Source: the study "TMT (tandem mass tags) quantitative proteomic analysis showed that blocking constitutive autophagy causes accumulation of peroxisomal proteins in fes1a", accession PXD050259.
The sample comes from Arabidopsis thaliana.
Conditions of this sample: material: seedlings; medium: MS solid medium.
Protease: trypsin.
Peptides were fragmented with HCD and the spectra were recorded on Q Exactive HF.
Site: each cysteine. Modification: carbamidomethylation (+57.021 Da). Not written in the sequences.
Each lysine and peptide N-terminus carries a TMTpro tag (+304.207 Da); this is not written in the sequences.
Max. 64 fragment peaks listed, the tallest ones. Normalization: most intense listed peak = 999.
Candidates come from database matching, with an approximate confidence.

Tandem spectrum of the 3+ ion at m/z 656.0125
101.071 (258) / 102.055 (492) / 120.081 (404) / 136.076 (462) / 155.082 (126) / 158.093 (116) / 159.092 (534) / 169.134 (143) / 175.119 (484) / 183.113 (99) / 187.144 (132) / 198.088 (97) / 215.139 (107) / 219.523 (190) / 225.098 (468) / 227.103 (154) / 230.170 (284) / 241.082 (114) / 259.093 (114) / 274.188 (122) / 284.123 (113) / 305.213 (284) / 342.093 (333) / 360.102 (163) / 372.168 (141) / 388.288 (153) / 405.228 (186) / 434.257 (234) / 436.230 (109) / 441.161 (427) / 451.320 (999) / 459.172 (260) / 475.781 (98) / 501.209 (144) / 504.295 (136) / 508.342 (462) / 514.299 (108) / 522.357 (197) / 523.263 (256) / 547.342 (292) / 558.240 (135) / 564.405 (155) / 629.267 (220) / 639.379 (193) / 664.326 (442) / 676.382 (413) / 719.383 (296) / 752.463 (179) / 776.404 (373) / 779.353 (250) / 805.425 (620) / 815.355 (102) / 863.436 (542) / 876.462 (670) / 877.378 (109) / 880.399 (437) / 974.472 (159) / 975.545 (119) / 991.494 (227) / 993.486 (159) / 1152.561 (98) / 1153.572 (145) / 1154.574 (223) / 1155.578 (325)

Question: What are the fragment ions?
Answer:
ion	m/z
y1 +R	175.119
y4 +GFG	436.230
y5 +S	523.263
y7 +PV	719.383
y8 +G	776.404
y9 +S	863.436
y10 +Q	991.494
b1 +E	434.257
b2 +L	547.342
b3 +E	676.382
b4 +E	805.425
b5 +A	876.462
y1-17	158.093
y10-17	974.472
immonium Q	101.071
immonium E	102.055
immonium F	120.081
intact tag	305.213

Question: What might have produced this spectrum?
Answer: ELEEAVQSGPVSGFGR
P(correct): 99%

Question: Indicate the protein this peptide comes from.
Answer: Protein ROOT HAIR DEFECTIVE 3 (RHD3, P93042), residues 308 to 323 (not unique: other genes encoding it, 2).

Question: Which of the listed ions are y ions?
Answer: y1, y4, y5, y7, y8, y9 and y10.